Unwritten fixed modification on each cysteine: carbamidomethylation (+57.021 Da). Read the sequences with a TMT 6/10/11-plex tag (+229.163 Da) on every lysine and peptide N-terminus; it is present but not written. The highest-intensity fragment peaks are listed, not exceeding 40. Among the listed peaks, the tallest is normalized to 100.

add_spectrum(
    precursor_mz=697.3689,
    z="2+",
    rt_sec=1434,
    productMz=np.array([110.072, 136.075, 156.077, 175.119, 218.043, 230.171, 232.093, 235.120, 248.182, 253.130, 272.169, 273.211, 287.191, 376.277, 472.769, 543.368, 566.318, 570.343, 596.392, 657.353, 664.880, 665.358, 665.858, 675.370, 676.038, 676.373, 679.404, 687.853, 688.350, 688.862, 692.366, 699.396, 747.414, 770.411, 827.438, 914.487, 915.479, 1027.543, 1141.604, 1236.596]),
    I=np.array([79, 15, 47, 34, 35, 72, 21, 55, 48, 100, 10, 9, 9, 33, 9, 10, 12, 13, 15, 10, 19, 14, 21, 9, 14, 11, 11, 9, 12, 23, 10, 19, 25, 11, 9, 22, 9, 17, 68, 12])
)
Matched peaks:
* 110.072 = immonium H
* 156.077 = y1
* 230.171 = tag ion
* 235.120 = y2-H2O
* 253.130 = y2
* 287.191 = b1
* 570.343 = b4
* 688.350 = p-H2O 2+
* 688.862 = p-NH3 2+
* 699.396 = b5
* 770.411 = b6
* 827.438 = b7
* 914.487 = b8
* 1027.543 = b9
* 1141.604 = b10
Leading candidate: GPSVEAGSLNPH
Est. probability: 99%
Formula: C57[13C]4H97N16[15N]O20 | Calculated mass: 1392.7200 Da | Mass error: +2.3 ppm | Matched intensity: 57% | Cleavages seen: 9 of 11 | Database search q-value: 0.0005 | Organism: Rattus norvegicus | Observed mass: 1392.723 Da | Peptide ends: one end was not made by the enzyme

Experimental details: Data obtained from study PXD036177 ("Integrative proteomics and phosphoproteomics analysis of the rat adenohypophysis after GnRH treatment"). The analysed material came from Rattus norvegicus. Sample conditions: material: adenohypophysis; multiplexed conditions: negative control and GnRH (gonadorelin) treated. The digest was prepared with trypsin. Fragmentation by HCD; spectra measured on Q Exactive HF.